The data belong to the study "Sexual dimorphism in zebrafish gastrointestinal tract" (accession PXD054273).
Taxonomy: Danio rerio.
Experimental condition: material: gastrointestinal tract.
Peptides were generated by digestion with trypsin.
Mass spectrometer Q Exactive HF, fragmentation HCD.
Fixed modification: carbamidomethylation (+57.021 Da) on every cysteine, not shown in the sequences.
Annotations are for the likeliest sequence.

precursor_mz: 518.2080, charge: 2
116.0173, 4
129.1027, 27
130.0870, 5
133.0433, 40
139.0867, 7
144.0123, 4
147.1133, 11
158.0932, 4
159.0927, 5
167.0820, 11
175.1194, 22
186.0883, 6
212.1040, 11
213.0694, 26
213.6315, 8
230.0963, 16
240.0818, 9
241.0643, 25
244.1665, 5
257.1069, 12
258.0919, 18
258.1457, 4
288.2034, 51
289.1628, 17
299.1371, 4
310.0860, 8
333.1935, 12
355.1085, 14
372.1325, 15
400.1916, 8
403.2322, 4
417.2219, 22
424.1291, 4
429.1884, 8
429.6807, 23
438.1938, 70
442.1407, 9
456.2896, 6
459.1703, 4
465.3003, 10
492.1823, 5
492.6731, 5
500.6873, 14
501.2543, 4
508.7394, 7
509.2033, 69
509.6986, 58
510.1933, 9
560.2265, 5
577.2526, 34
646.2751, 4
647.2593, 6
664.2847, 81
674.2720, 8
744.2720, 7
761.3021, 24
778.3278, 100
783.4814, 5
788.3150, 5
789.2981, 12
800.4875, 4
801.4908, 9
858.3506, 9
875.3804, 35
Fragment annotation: 175.1194 y1, 289.1628 y2, 417.2219 y3, 577.2526 y4, 664.2847 y5, 778.3278 y6, 875.3804 y7, 438.1938 y7^2+, 258.0919 b2, 372.1325 b3, 459.1703 b4, 158.0932 y1-NH3, 400.1916 y3-NH3, 560.2265 y4-NH3, 646.2751 y5-H2O, 647.2593 y5-NH3, 761.3021 y6-NH3, 858.3506 y7-NH3, 429.1884 y7-H2O^2+, 429.6807 y7-NH3^2+, 240.0818 b2-H2O, 355.1085 b3-NH3, 442.1407 b4-NH3, 133.0433 a1, 230.0963 a2, 509.2033 prec-H2O^2+, 509.6986 prec-NH3^2+, 212.1040 int(PN), 299.1371 int(PNS)
Peptide candidates:
  CPNSCQNR (confidence 99%)
Modifications: only the fixed ones
Chemical formula: C37H62N16O15S2
Precursor error: -0.7 ppm
Cleavages seen: 7 of 7
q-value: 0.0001
Protein match: Tenascin isoform X1 (tnca, A0AB32TRK9)
Residues: 470-477
Order not fixed by the main ion series: none